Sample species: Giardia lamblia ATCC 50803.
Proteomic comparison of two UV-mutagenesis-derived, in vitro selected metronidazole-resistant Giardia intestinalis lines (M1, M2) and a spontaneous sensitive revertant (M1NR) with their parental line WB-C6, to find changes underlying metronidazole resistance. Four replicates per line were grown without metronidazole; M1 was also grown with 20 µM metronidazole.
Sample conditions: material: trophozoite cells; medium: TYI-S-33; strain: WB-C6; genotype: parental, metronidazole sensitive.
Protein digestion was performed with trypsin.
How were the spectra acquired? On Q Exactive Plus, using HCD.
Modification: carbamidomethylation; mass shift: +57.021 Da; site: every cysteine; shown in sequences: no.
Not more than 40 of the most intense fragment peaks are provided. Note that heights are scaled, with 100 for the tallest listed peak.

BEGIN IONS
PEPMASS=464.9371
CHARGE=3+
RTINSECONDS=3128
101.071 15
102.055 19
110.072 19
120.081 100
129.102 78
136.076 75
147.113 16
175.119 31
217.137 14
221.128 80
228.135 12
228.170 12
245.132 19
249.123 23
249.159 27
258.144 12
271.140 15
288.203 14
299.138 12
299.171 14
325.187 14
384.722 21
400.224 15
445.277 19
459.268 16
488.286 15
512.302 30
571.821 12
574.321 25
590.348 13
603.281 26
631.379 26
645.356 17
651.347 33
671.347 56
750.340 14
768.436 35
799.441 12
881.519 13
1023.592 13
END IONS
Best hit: VNGVAALHTEIIR - near certain
Chemical formula: C61H105N19O18
Theoretical neutral mass: 1391.7885 Da
Error: +0.7 ppm
Cleavages seen: 8 of 12
Source protein: Alpha-1,4 glucan phosphorylase (GL50803_006226, E2RTR2)
Neutral mass: 1391.789 Da
Matched peaks: 768.436 y6 | 175.119 y1 | 512.302 y9^2+ | 631.379 y5 | 384.722 y6^2+ | 102.055 imm. E | 110.072 imm. H | 271.140 b3 | 288.203 y2 | 299.171 internal GVAA | 1023.592 y9 | 881.519 y7 | 590.348 y11^2+ | 228.135 internal GVA